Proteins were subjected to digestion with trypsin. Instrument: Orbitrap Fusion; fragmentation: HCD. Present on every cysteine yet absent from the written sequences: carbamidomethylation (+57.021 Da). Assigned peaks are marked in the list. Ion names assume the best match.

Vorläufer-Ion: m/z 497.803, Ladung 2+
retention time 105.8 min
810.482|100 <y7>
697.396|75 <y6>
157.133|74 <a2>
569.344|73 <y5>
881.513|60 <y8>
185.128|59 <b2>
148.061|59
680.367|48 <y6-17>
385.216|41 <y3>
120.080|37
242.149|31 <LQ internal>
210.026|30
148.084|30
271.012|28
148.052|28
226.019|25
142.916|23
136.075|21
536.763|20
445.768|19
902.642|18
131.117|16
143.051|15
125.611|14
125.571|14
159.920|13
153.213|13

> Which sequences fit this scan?
LALQALTEK(+8)
ID confidence: confident

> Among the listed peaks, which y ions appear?
y3, y5, y6, y7 and y8.

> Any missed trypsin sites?
It has none.

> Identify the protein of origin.
Cytoskeleton-associated protein 4 (CKAP4, Q07065), residues 347 to 355.

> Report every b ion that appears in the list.
b2.